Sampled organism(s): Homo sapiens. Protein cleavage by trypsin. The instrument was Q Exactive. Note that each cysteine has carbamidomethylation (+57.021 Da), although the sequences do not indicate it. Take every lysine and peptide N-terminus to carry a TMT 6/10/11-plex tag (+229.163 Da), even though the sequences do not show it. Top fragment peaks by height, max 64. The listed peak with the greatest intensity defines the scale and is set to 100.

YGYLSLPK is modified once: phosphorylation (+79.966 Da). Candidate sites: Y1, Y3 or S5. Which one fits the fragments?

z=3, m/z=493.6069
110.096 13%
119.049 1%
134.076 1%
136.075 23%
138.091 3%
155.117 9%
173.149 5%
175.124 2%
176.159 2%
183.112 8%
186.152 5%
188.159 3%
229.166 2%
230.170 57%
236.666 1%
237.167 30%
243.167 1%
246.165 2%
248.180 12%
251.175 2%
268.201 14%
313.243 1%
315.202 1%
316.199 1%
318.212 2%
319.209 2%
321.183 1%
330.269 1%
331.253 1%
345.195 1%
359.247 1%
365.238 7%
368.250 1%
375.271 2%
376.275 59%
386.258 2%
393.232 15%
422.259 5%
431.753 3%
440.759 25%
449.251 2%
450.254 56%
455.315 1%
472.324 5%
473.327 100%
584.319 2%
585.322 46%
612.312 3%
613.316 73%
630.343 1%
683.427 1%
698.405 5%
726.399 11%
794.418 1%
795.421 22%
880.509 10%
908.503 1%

b3 at 613.316 and b4 at 726.399: consistent with S5, not with Y3. Supporting ion data: b1 at 393.232, b2 at 450.254 and b3 at 613.316. Fit: S5, not Y1. Answer: S5 (YGYLS[+79.9663]LPK).

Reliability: 0.99
Peak assignments:
mz,ion
136.075,immonium Y
230.170,whole tag
237.167,y2++
359.247,y1-NH3
365.238,a1
376.275,y1
393.232,b1
422.259,a2
450.254,b2
455.315,y2-H2O
473.327,y2
585.322,a3
613.316,b3
698.405,a4
726.399,b4
795.421,b5-H3PO4
908.503,b6-H3PO4